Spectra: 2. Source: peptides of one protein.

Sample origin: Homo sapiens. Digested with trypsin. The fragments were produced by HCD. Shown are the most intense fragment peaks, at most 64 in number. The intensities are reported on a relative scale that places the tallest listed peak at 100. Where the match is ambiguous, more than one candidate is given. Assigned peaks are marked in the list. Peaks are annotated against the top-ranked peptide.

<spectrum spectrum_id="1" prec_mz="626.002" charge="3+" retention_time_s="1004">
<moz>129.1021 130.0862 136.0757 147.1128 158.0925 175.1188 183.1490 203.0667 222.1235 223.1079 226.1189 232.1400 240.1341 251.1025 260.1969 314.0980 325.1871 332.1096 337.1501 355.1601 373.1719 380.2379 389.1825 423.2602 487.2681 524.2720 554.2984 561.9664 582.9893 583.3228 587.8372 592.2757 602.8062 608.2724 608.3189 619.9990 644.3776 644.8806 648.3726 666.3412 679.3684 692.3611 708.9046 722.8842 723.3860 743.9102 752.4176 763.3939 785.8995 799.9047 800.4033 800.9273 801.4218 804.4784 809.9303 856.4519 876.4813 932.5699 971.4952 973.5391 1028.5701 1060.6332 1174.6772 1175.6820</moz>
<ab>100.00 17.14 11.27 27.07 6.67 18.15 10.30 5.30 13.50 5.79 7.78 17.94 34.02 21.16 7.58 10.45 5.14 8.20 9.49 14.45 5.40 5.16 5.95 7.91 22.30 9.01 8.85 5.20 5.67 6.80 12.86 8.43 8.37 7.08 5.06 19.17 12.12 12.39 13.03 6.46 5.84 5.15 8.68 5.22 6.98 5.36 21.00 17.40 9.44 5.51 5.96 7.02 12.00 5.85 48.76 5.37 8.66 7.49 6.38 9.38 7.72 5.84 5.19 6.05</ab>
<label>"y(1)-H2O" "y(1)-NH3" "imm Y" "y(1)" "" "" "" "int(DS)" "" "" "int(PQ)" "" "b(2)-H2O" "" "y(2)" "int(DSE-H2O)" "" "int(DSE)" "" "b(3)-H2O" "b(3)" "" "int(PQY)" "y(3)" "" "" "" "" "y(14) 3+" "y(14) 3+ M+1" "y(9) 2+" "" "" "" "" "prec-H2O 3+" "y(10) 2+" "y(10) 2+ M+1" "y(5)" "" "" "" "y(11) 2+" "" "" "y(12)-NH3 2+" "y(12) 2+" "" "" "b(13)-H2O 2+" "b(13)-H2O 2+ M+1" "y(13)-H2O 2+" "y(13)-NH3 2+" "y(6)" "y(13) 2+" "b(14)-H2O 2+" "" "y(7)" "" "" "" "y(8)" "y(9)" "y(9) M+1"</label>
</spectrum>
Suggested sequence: EKDSELNQKRPQYIK - confident

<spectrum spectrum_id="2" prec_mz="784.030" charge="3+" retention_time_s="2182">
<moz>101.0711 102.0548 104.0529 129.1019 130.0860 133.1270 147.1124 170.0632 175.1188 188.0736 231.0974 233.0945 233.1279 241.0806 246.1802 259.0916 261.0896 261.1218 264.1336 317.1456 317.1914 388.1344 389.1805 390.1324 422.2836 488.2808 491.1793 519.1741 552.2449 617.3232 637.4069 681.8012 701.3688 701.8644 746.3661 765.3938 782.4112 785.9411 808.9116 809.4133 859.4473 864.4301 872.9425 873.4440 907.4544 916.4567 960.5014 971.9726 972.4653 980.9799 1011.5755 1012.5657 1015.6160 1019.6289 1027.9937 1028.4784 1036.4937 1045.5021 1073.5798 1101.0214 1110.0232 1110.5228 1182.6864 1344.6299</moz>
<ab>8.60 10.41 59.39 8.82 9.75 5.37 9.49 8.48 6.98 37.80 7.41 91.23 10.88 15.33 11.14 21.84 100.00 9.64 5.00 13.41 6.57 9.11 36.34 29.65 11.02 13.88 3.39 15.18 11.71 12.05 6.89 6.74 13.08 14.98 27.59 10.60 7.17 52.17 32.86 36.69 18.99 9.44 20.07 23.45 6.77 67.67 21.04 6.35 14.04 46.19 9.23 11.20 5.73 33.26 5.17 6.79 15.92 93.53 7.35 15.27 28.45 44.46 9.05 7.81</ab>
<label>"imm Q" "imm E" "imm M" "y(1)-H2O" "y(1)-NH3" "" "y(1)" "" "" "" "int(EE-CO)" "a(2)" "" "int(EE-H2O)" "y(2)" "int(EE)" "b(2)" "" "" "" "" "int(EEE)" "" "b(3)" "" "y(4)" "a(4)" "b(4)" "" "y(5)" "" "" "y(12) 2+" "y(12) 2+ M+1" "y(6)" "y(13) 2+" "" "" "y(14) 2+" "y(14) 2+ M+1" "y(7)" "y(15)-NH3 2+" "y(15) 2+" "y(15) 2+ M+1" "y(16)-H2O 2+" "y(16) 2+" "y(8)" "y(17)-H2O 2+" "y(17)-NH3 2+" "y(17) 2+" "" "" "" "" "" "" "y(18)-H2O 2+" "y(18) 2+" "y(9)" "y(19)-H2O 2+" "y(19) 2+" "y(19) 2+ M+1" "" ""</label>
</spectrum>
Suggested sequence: MEEESQSQGRDLTLEENQVK - confident

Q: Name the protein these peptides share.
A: Structural maintenance of chromosomes protein 1A (SMC1A, Q14683).

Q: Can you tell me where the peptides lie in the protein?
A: EKDSELNQKRPQYIK (286-300), MEEESQSQGRDLTLEENQVK (354-373).

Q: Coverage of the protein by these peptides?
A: 3% of the protein: 35 of 1233 residues.